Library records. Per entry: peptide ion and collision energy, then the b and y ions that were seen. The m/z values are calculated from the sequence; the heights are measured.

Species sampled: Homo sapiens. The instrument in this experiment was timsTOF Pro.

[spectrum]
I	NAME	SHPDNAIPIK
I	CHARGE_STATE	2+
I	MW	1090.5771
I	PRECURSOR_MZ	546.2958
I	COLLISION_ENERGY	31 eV
# m/z (Th) | norm. int. | Ion
357.250 | 100 | y3
541.371 | 34 | y5
622.258 | 47 | b6
655.414 | 47 | y6
735.342 | 43 | b7
770.441 | 40 | y7
867.493 | 56 | y8
945.479 | 46 | b9

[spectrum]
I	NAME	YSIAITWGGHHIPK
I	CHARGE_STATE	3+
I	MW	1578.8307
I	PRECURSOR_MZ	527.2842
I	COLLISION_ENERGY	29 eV
# m/z (Th) | norm. int. | Ion
466.248 | 100 | y8^2
494.309 | 43 | y4
516.772 | 92 | y9^2
608.833 | 77 | y11^2
631.367 | 41 | y5
688.389 | 65 | y6
745.410 | 51 | y7
931.490 | 35 | y8
1032.537 | 65 | y9
1216.659 | 72 | y11

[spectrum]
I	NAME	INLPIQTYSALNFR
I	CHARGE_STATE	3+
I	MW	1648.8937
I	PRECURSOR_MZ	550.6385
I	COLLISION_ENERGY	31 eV
# m/z (Th) | norm. int. | Ion
228.134 | 92 | b2
322.187 | 44 | y2
549.314 | 64 | y4
620.352 | 21 | y5
707.383 | 100 | y6
780.461 | 94 | b7
870.447 | 47 | y7
943.525 | 48 | b8
971.495 | 62 | y8

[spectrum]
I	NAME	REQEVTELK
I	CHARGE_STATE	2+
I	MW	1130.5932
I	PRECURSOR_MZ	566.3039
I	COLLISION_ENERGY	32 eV
# m/z (Th) | norm. int. | Ion
389.239 | 69 | y3
414.210 | 30 | b3
543.252 | 49 | b4
642.321 | 96 | b5
743.368 | 30 | b6
872.411 | 100 | b7
985.495 | 22 | b8

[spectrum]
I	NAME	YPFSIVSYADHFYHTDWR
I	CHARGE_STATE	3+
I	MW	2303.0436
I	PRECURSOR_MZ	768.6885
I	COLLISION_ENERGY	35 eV
# m/z (Th) | norm. int. | Ion
361.198 | 34 | y2
408.192 | 40 | b3
495.224 | 38 | b4
512.735 | 70 | y7^2
577.273 | 17 | y4
581.265 | 50 | y8^2
608.308 | 34 | b5
640.801 | 20 | b11^2
674.297 | 38 | y10^2
707.376 | 40 | b6
714.332 | 48 | y5
714.335 | 43 | b12^2
755.829 | 38 | y11^2
794.408 | 31 | b7
799.345 | 34 | y12^2
848.879 | 100 | y13^2
877.395 | 15 | y6
905.421 | 32 | y14^2
948.937 | 64 | y15^2
957.472 | 41 | b8
972.434 | 33 | b16^2
1022.471 | 37 | y16^2
1024.464 | 27 | y7
1028.509 | 36 | b9
1143.536 | 18 | b10
1280.595 | 15 | b11
1347.587 | 31 | y10

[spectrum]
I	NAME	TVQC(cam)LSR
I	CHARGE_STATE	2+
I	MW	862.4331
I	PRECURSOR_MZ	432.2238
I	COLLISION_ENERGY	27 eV
# m/z (Th) | norm. int. | Ion
262.151 | 18 | y2
375.235 | 9 | y3
535.266 | 34 | y4
602.297 | 12 | b5
663.324 | 100 | y5
689.329 | 14 | b6
762.393 | 18 | y6

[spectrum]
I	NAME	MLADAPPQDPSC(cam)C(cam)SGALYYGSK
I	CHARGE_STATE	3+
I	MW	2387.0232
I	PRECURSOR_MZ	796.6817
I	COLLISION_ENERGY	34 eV
# m/z (Th) | norm. int. | Ion
245.132 | 69 | b2
431.196 | 81 | b4
454.230 | 58 | y4
502.233 | 77 | b5
553.253 | 61 | y10^2
599.286 | 90 | b6
617.293 | 81 | y5
633.268 | 88 | y11^2
696.339 | 20 | b7
725.310 | 100 | y13^2
730.377 | 32 | y6
782.824 | 47 | y14^2
858.436 | 37 | y8
895.380 | 65 | y16^2
939.424 | 73 | b9
943.906 | 87 | y17^2
945.468 | 49 | y9
1105.498 | 14 | y10
1123.509 | 83 | b11
1449.614 | 55 | y13

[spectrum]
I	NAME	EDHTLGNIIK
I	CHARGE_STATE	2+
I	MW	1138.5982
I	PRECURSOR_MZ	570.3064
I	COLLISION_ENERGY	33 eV
# m/z (Th) | norm. int. | Ion
382.136 | 81 | b3
483.183 | 98 | b4
596.267 | 98 | b5
653.289 | 63 | b6
657.429 | 100 | y6
758.477 | 52 | y7
767.332 | 62 | b7
880.416 | 88 | b8

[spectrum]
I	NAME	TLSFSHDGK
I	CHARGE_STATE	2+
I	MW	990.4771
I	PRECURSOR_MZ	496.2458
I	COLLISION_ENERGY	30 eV
# m/z (Th) | norm. int. | Ion
302.171 | 41 | b3
319.161 | 29 | y3
456.220 | 53 | y4
543.252 | 45 | y5
673.330 | 27 | b6
690.321 | 100 | y6
777.353 | 83 | y7
788.357 | 32 | b7
890.437 | 47 | y8

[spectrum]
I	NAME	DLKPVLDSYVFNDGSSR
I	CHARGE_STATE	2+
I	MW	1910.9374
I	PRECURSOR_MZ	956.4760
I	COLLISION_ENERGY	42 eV
# m/z (Th) | norm. int. | Ion
357.213 | 73 | b3
406.204 | 74 | y4
521.231 | 59 | y5
666.419 | 39 | b6
782.343 | 100 | y7
881.411 | 95 | y8
1044.474 | 83 | y9
1131.506 | 70 | y10
1246.533 | 81 | y11
1359.618 | 55 | y12
1555.739 | 61 | y14

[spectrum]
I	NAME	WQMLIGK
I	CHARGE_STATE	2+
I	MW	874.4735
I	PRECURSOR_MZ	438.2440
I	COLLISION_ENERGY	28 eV
# m/z (Th) | norm. int. | Ion
315.145 | 18 | b2
317.218 | 100 | y3
430.302 | 34 | y4
446.186 | 33 | b3
561.343 | 67 | y5
672.354 | 23 | b5
689.401 | 31 | y6